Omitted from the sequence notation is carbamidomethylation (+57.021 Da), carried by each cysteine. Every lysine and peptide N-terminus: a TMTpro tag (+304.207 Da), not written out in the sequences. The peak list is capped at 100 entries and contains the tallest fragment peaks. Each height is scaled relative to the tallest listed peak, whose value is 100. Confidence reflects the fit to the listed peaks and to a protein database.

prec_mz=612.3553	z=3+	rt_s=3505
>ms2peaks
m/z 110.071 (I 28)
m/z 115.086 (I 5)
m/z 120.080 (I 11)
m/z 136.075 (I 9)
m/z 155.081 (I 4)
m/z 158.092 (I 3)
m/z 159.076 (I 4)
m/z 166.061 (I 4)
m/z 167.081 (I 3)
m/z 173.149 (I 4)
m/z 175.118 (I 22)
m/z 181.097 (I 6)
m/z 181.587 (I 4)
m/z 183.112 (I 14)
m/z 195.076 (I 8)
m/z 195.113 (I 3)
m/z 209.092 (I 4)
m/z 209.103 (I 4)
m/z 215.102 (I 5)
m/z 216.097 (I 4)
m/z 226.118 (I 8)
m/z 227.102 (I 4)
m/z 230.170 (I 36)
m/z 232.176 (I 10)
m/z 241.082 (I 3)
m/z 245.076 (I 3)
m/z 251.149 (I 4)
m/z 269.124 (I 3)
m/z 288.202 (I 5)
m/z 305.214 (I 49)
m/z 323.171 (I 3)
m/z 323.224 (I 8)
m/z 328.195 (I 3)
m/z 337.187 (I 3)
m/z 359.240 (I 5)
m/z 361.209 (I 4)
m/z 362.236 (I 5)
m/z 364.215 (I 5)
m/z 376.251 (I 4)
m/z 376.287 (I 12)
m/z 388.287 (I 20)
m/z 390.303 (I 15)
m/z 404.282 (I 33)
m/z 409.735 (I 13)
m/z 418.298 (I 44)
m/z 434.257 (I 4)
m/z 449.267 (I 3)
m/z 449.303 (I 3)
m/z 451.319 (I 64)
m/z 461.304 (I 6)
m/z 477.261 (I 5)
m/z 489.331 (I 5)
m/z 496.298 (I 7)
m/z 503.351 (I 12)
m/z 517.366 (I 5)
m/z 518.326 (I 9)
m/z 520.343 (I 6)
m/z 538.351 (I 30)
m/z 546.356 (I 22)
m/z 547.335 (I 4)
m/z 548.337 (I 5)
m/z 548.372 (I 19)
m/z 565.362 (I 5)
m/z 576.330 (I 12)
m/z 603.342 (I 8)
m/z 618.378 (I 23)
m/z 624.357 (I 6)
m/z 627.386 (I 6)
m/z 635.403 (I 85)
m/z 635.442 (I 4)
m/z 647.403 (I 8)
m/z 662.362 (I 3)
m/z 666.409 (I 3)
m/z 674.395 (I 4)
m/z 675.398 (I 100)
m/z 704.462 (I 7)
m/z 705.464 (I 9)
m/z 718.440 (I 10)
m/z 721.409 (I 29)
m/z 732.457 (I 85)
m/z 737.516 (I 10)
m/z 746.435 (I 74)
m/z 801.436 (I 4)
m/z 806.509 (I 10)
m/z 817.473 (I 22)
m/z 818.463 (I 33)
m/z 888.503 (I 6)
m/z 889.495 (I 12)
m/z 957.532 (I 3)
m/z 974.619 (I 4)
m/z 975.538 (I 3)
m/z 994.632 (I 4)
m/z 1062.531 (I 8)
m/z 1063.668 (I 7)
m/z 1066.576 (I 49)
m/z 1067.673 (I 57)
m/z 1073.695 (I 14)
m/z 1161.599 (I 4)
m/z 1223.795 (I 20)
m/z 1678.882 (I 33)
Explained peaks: 451.319 -> y1 +K, 538.351 -> y2 +S, 635.403 -> y3 +P, 732.457 -> y4 +P, 404.282 -> b1 +V, 503.351 -> b2 +V, 618.378 -> b3 +N(+0.98), 675.398 -> b4 +G, 746.435 -> b5 +A, 817.473 -> b6 +A, 888.503 -> b7 +A, 975.538 -> b8 +S, 520.343 -> y2-H2O, 957.532 -> b8-H2O, 376.287 -> a1, 647.403 -> a4, 718.440 -> a5, 323.171 -> internal-QPP, 305.214 -> whole tag
Candidates, best first:
1. VVN(+0.98)GAAASQPPSK, near certain
PTMs: deamidation on N3
Elemental formula: C68[13C]14H137N17[15N]4O25
Theoretical neutral mass: 1834.0446 Da
Intensity explained: 43%
Bonds covered: 12 of 12
Species: Mus musculus

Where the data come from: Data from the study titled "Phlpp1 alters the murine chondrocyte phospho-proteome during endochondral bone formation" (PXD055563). Species sampled: Mus musculus. Protein digestion was performed with trypsin. Spectra were acquired on Orbitrap Fusion Lumos.